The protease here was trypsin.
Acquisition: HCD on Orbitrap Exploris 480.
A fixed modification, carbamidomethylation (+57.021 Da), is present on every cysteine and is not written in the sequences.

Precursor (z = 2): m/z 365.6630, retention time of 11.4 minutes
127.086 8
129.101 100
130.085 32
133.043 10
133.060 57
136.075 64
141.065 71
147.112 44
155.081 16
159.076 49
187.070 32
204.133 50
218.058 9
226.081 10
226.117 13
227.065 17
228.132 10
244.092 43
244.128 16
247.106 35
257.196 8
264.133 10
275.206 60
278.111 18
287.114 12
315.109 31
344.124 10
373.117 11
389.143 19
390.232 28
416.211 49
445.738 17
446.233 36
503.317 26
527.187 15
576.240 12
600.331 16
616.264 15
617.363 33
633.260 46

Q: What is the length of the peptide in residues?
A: It has 7 residues.

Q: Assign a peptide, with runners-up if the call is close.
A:
1) PGCPDGK (0.98)

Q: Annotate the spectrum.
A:
| m/z | ion |
|---|---|
| 147.112 | y1+ |
| 204.133 | y2+ |
| 416.211 | y4+ |
| 576.240 | y5+ |
| 633.260 | y6+ |
| 155.081 | b2+ |
| 315.109 | b3+ |
| 527.187 | b5+ |
| 129.101 | y1-H2O+ |
| 130.085 | y1-NH3+ |
| 127.086 | a2+ |
| 287.114 | a3+ |
| 373.117 | internal CPD |
| 133.043 | immonium C(cam) |

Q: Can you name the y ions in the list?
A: y1, y2, y4, y5 and y6.

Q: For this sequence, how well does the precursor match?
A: The calculated m/z equals 365.6631; accordingly, the error equals -0.2 ppm.